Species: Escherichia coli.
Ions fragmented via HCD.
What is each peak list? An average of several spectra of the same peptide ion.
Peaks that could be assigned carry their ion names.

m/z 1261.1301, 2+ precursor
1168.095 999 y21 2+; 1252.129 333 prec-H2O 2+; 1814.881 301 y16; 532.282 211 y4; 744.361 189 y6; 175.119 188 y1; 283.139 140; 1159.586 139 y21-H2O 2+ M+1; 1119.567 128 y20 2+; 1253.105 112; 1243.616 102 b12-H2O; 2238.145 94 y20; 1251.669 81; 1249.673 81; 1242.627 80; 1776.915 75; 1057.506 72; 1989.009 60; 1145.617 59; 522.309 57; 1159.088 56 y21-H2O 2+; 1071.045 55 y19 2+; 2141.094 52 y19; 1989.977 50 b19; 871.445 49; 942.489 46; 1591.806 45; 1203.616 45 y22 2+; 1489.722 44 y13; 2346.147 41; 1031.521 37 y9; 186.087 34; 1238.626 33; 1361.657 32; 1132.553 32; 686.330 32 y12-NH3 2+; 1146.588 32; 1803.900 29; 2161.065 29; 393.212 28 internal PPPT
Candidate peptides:
#1 N(+0.98)APPPTKPVETQTQSTVPDKNDR (0.99)
Mods: deamidation on N1 | Calculated mass: 2520.2456 Da | From protein: LPS-assembly lipoprotein LptM (lptM, P0ADN6) | Location: 34-56 | Species: Escherichia coli | Order taken from the database: P5-K7, P8-E10, T11-Q14, S15-V17, P18-D19, K20-D22